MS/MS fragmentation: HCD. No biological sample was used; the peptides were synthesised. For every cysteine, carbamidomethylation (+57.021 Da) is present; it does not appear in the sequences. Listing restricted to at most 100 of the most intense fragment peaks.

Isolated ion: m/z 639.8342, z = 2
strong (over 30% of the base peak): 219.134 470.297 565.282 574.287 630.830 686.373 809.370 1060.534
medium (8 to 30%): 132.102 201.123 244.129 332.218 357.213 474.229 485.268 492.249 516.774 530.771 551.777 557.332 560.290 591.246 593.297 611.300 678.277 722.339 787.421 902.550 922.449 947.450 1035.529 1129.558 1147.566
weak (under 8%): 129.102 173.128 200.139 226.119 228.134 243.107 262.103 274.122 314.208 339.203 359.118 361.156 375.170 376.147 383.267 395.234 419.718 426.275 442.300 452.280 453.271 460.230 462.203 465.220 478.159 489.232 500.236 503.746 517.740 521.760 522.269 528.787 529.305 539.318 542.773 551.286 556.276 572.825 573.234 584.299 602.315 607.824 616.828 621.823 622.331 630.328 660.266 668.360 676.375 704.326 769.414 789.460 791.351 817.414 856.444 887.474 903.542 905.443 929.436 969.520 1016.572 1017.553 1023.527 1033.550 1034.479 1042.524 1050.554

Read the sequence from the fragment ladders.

The neutral mass of the precursor (m/z 639.8342, 2+) is 1277.654 Da.

y ions read from the C-terminal end; the starting point is water plus a proton (19.018):
y1 132.102: +113.084 = L/I
y2 219.134: +87.032 = S
y3 332.218: +113.084 = L/I
y4 492.249: +160.031 = C(+57.02)
y5 593.297: +101.048 = T
y6 722.339: +129.042 = E
y7 809.370: +87.031 = S
y8 922.449: +113.079 = L/I
y9 1035.529: +113.080 = L/I
Remaining mass between the last y ion and MH+: 243.13 = a gap consistent with D + K, or R + S

Here is the b series, read from the N-terminus and starting from a proton (1.007):
b2 244.129: +243.122 = a gap consistent with D + K, or R + S
b3 357.213: +113.084 = L/I
b4 470.297: +113.084 = L/I
b5 557.332: +87.035 = S
b6 686.373: +129.041 = E
b7 787.421: +101.048 = T
b8 947.450: +160.029 = C(+57.02)
b9 1060.534: +113.084 = L/I
b10 1147.566: +87.032 = S
MH+ minus water minus the last b ion: 113.08 = L/I

These singly charged ions give only part of the sequence: [243.122 Da]LLSETCLSL. L = Leu or Ile.

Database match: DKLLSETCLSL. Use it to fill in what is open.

DK accounts for the 243.122 gap (calc. 243.122).
The whole peptide comes to 1277.654 Da, against 1277.654 measured.

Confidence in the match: 0.99
Peak assignments: 219.134: y2; 1060.534: b9; 470.297: b4; 574.287: b10++; 630.830: parent-H2O++; 809.370: y7; 686.373: b6; 565.282: b10-H2O++; 947.450: b8; 593.297: y5; 1147.566: b10; 132.102: y1; 530.771: b9++; 557.332: b5; 787.421: b7; 492.249: y4; 1035.529: y9; 357.213: b3; 244.129: b2; 1129.558: b10-H2O; 474.229: b8++; 332.218: y3; 722.339: y6; 922.449: y8; 201.123: y2-H2O; 226.119: b2-H2O; 1042.524: b9-H2O; 375.170: int(TCL); 339.203: b3-H2O; 442.300: a4; 462.203: int(TCLS); 521.760: b9-H2O++; 465.220: b8-H2O++; 668.360: b6-H2O; 274.122: int(CL); 704.326: y6-H2O; 929.436: b8-H2O; 453.271: b4-NH3; 539.318: b5-H2O; 769.414: b7-H2O; 478.159: int(SETC); 314.208: y3-H2O; 361.156: int(CLS)